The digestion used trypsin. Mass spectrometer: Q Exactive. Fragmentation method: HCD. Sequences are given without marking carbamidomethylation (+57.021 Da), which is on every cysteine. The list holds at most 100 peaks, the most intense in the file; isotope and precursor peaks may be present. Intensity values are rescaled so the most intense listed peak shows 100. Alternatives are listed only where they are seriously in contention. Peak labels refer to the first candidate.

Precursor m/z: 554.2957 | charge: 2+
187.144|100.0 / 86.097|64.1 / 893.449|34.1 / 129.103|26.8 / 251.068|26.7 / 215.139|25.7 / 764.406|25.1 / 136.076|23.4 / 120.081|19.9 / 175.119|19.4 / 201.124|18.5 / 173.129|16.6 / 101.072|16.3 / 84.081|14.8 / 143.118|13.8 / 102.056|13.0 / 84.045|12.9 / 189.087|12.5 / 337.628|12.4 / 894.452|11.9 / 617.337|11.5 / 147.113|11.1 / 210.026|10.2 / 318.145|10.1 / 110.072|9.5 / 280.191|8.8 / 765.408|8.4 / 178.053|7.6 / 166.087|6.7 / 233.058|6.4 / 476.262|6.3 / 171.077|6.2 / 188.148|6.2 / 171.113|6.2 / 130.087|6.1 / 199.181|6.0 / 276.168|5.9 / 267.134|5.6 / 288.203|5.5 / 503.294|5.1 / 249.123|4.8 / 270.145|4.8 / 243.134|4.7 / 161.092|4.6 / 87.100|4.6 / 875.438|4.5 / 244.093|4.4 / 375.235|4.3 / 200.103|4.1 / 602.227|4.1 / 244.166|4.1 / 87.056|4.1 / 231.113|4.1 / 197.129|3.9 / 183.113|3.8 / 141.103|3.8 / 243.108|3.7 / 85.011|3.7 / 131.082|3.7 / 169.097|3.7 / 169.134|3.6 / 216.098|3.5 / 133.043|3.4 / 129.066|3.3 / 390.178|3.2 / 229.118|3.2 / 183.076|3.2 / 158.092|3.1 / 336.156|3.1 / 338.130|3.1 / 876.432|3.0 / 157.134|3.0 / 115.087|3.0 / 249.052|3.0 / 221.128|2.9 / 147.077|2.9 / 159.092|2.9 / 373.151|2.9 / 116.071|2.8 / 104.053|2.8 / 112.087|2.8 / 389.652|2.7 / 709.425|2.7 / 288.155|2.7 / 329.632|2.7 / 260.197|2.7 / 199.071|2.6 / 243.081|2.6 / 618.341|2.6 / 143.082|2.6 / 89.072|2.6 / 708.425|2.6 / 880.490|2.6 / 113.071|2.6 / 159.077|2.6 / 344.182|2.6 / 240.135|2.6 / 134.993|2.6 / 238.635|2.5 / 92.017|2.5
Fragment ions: y1 175.119; y2 276.168; y3 375.235; y4 503.294; y5 617.337; y6 764.406; y7 893.449; b2 215.139; b3 344.182; y1-NH3 158.092; y7-H2O 875.438; b2-H2O 197.129; a2 187.144; internal-FNQ 390.178; imm. E-H2O 84.045; imm. L/I 86.097; imm. N 87.056; imm. Q 101.072; imm. E 102.056; imm. R-NH3 112.087; imm. F 120.081; imm. L/I M+1 87.100; a2 M+1 188.148; y5 M+1 618.341; y6 M+1 765.408; y7 M+1 894.452
Candidate sequences:
* TLEFNQVTR, probability 99%
Explained intensity: 49% | Bond coverage: 7 of 8 | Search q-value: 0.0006